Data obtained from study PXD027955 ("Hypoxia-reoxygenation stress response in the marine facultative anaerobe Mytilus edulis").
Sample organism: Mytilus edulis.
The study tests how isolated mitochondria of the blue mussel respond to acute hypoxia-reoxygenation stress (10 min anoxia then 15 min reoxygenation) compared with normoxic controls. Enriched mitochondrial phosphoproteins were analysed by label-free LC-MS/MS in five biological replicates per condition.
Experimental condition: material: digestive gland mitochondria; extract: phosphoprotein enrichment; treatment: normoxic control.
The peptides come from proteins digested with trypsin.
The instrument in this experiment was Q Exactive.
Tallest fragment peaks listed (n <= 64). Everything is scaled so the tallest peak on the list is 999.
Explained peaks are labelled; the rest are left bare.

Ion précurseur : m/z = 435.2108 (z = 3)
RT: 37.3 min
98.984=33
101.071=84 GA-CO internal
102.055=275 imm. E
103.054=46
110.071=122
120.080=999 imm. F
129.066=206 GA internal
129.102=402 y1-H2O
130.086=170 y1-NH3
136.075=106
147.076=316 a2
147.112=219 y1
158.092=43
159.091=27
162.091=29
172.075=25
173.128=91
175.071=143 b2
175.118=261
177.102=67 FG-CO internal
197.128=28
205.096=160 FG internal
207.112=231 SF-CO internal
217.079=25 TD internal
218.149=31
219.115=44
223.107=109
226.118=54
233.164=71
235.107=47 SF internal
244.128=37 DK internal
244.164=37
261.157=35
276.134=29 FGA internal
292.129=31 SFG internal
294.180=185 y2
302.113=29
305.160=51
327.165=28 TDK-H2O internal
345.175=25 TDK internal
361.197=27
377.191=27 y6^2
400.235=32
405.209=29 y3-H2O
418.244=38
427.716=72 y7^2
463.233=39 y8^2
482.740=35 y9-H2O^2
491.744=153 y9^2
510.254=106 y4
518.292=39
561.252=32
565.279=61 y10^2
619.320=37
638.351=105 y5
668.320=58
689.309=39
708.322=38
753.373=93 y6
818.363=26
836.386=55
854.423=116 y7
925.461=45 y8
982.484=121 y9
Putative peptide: SSFGATDKSEFK (almost certain)
Modified residues: none
Chemical formula: C57H86N14O21
Backbone bonds with an ion: 9 of 11
Species: Mytilus edulis
Measured neutral mass: 1302.611 Da
Order not shown by the fragments: S9-E10